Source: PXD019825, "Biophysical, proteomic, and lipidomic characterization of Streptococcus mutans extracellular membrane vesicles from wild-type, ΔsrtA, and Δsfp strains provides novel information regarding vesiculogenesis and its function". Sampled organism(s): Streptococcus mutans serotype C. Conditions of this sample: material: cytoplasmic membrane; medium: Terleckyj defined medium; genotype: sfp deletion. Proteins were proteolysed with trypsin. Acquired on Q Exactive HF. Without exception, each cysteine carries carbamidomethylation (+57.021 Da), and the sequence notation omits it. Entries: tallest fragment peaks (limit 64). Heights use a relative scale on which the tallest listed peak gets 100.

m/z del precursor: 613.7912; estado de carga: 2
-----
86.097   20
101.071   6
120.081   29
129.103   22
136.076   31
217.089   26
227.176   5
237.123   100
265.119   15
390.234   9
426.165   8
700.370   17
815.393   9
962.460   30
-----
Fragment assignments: 390.234: y3 +KDK, 700.370: y5 +YF, 815.393: y6 +D, 962.460: y7 +F, 265.119: b2 +TY, 129.103: y1-18, 237.123: a2, 426.165: internal-YFD, 120.081: immonium F, 136.076: immonium Y
Call: TYFDYFKDK
How sure: almost certain
PTMs: none
Formula: C60H79N11O17
Calculated monoisotopic mass: 1225.5655 Da
Organism: Streptococcus mutans
Order taken from the database: T1-Y2, Y5-F6, K7-K9